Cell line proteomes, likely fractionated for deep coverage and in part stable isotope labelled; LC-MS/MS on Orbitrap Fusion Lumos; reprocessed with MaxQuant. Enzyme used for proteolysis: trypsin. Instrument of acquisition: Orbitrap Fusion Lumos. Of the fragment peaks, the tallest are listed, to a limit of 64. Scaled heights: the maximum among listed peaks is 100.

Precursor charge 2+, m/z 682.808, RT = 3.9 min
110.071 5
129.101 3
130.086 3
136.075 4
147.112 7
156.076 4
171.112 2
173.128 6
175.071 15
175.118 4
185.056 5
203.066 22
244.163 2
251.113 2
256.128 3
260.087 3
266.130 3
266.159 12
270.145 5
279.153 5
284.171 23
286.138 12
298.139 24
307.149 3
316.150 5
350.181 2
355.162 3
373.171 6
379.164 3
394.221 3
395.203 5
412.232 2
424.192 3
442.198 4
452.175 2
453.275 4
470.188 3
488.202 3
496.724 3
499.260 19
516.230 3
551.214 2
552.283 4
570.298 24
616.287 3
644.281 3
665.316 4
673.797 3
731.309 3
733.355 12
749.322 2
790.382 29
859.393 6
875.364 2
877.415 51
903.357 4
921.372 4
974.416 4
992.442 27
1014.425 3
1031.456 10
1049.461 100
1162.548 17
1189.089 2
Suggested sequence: DSLGDSGYASQHK
Confidence: near certain
Modified residues: none; Calculated mass: 1363.6004 Da; Explained intensity: 84%; Bond coverage: 11 of 12; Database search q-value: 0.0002; Measured neutral mass: 1363.601 Da; Order not shown by the fragments: D1-S2
Labelled peaks: 110.071 (immonium H), 129.101 (y1-H2O), 130.086 (y1-NH3), 136.075 (immonium Y), 147.112 (y1), 171.112 (LG internal), 175.071 (a2), 185.056 (b2-H2O), 203.066 (b2), 260.087 (GDS internal), 266.159 (y2-H2O), 284.171 (y2), 286.138 (LGD internal), 298.139 (b3-H2O), 316.150 (b3), 355.162 (b4-H2O), 373.171 (b4), 394.221 (y3-H2O), 395.203 (y3-NH3), 412.232 (y3), 424.192 (ASQH internal), 470.188 (b5-H2O), 488.202 (b5), 496.724 (y9++), 499.260 (y4), 516.230 (y10-H2O++), 552.283 (y5-H2O), 570.298 (y5), 616.287 (y12-H2O++), 673.797 (precursor-H2O++), 733.355 (y6), 790.382 (y7), 877.415 (y8), 992.442 (y9), 1031.456 (y10-H2O), 1049.461 (y10), 1162.548 (y11)